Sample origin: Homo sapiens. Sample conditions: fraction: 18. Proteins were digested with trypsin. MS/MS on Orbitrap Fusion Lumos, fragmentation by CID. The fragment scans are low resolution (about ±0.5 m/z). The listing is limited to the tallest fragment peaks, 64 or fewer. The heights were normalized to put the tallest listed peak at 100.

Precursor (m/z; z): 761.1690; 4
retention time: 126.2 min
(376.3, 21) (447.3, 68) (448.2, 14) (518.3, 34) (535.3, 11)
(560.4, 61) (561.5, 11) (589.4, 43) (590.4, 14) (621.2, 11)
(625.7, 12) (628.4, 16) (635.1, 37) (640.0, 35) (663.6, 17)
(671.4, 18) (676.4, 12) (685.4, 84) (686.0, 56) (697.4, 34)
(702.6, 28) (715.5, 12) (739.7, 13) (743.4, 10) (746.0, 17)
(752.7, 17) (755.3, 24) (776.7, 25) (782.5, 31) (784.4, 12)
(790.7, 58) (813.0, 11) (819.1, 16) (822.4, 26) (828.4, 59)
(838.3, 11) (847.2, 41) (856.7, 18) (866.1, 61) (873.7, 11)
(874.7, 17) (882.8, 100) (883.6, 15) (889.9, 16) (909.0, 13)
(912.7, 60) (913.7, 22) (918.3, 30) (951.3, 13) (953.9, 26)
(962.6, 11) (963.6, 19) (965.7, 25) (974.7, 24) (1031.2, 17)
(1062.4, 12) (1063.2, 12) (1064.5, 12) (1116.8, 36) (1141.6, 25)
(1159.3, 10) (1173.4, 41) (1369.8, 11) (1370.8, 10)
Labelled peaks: 376.3 y1+, 447.3 y2+, 448.2 y2+ isotope, 518.3 y12+++, 560.4 y3+, 561.5 y3+ isotope, 640.0 b9++, 671.4 b4+, 697.4 y4+, 715.5 y17+++, 746.0 b11++, 776.7 y12++, 784.4 b5+, 828.4 b20+++, 874.7 b13++, 882.8 y14++, 909.0 b14-H2O++, 918.3 b14++, 951.3 y15++, 963.6 y7-H2O+, 965.7 b15-H2O++, 974.7 b15++, 1031.2 b16++, 1116.8 b18++, 1141.6 b8+, 1173.4 b19++
Candidates, best first:
#1 (+229.16)-EALQINQDHPDAWSLIGNLHLAK(+229.16)	almost certain, 99%
Modified residues: a TMT 6/10/11-plex tag on the N-terminus and a TMT 6/10/11-plex tag on K23; Theoretical neutral mass: 3040.6500 Da; Precursor mass error: -1.0 ppm; Cleavages seen: 15 of 22; Protein match: RNA polymerase-associated protein CTR9 homolog (CTR9, Q6PD62); Observed mass: 3040.647 Da; Order taken from the database: E1-Q4, Q7-D8, P10-D11, A12-W13, G17-N18